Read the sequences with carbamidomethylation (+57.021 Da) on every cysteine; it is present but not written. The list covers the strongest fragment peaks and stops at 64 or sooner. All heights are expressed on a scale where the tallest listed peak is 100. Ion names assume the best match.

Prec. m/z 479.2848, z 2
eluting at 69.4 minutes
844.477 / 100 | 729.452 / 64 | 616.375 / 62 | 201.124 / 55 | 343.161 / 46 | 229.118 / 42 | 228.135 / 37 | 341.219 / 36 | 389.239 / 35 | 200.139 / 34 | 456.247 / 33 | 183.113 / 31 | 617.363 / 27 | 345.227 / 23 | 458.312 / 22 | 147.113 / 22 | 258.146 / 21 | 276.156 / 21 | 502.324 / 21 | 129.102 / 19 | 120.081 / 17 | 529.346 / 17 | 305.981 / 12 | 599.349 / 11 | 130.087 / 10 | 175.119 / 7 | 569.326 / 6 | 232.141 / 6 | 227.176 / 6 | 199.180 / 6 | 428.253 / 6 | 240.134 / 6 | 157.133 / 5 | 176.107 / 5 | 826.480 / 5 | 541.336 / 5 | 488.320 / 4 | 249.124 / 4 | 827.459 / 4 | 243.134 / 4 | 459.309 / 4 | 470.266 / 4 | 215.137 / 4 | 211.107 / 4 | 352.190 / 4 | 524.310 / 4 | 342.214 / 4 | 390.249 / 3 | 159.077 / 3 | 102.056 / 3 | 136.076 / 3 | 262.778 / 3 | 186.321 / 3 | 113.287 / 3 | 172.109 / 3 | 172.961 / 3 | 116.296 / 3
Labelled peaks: y1 +K (147.113), y2 +E (276.156), y3 +L (389.239), y4 +L (502.324), y6 +LN (729.452), y7 +D (844.477), b2 +ID (229.118), b4 +LN (456.247), b5 +L (569.326), y1-H2O (129.102), y1-NH3 (130.087), y2-H2O (258.146), y7-NH3 (827.459), b2-H2O (211.107), a2 (201.124), a4 (428.253), a5 (541.336), int. LL-CO (199.180), int. LN-CO (200.139), int. LE-CO (215.137), int. LL (227.176), int. LN (228.135), int. LE (243.134), int. LNL (341.219), int. DLN (343.161), imm E (102.056)
Sequence: IDLNLLEK (0.99)
Elemental formula: C43H76N10O14 | Mass error: +0.8 ppm | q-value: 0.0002 | From protein: Iron-sulfur assembly protein (CD630_36070, Q181L1) | Protein positions: 4-11 | Protein's organism: Clostridioides difficile | Observed mass: 956.555 Da | Order taken from the database: L3-N4

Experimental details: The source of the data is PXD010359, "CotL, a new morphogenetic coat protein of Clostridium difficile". The sample derives from Clostridioides difficile 630. Recorded for this sample: strain: 630; material: spores; extract: total spore proteins, urea 8 M. The proteins underwent trypsin digestion. Peptides were fragmented with HCD and the spectra were recorded on Q Exactive HF.